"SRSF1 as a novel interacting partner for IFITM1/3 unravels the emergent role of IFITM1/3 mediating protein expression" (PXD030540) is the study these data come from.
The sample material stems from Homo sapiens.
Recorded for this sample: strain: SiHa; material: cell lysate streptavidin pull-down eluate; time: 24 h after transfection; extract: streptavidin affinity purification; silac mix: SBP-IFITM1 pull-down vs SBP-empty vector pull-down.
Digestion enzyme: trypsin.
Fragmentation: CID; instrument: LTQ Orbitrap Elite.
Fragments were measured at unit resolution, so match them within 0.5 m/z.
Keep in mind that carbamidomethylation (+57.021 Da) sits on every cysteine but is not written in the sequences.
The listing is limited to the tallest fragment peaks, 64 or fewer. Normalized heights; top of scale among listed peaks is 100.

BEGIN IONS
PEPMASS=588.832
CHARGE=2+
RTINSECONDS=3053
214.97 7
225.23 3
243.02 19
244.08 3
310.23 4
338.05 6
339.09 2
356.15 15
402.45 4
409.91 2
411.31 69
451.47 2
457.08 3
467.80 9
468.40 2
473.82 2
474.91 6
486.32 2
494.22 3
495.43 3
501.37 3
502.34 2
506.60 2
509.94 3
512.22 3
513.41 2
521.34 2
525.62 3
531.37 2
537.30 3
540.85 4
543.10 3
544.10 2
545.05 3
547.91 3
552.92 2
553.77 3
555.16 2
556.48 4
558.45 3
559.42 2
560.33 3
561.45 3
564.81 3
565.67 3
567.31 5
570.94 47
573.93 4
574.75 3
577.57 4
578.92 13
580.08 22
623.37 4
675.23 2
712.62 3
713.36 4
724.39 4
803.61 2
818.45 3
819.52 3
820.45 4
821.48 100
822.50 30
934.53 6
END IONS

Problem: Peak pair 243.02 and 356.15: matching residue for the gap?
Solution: The gap is 113.13, which matches leucine or isoleucine (L/I), residue mass 113.08.

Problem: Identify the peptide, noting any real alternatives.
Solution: ELIPTEEALR[Label:13C(6)]
Probability correct: 0.99
Other contenders: none

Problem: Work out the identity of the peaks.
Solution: 821.48 = y7 | 411.31 = y7²⁺ | 822.50 = y7 13C | 580.08 = parent-H2O²⁺ | 243.02 = b2 | 356.15 = b3 | 467.80 = y8²⁺ | 934.53 = y8 | 623.37 = y5 | 724.39 = y6 | 494.22 = y4

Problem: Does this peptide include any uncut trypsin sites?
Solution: The peptide contains none.

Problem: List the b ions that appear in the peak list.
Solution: b2 and b3.